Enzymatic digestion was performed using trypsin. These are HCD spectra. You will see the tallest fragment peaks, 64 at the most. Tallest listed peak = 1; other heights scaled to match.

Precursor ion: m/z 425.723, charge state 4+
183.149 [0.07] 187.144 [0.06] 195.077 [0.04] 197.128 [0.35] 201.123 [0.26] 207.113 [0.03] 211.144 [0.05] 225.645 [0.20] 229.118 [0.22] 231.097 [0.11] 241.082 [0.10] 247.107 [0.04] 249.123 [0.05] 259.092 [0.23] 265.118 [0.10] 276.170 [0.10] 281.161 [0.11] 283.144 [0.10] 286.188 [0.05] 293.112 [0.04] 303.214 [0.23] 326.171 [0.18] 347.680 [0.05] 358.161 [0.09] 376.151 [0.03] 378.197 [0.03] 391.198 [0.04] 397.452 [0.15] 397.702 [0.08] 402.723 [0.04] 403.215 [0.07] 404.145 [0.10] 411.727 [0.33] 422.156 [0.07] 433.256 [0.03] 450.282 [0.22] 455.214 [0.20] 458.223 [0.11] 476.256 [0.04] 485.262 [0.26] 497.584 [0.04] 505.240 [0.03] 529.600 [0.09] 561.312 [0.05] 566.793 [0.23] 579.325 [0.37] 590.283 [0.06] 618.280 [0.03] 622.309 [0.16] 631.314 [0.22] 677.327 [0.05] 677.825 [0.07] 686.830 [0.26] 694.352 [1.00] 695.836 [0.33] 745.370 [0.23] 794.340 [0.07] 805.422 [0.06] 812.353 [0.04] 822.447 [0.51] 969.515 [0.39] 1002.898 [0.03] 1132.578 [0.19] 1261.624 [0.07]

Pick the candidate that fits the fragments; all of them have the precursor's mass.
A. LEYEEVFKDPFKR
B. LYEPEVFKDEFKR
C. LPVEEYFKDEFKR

Option C: LPVEEYFKDEFKR.

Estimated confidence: very high
Peak assignments: 303.214 y2, 450.282 y3, 225.645 y3++, 579.325 y4, 694.352 y5, 347.680 y5++, 822.447 y6, 411.727 y6++, 969.515 y7, 485.262 y7++, 1132.578 y8, 566.793 y8++, 378.197 y8+++, 1261.624 y9, 631.314 y9++, 695.836 y10++, 745.370 y11++, 529.600 y12+++, 397.452 y12++++, 211.144 b2, 286.188 y2-NH3, 433.256 y3-NH3, 561.312 y4-H2O, 281.161 y4-H2O++, 677.327 y5-NH3, 805.422 y6-NH3, 402.723 y6-H2O++, 403.215 y6-NH3++, 476.256 y7-H2O++, 622.309 y9-H2O++, 686.830 y10-H2O++, 183.149 a2, 197.128 PV internal, 201.123 VE-CO internal, 229.118 VE internal, 231.097 EE-CO internal, 241.082 EE-H2O internal, 259.092 EE internal, 265.118 EY-CO internal, 276.170 FK internal, 293.112 EY internal, 326.171 PVE internal, 358.161 VEE internal, 391.198 FKD internal, 404.145 EEY-H2O internal, 422.156 EEY internal, 455.214 PVEE internal, 618.280 PVEEY internal, 397.702 y12++++ iso1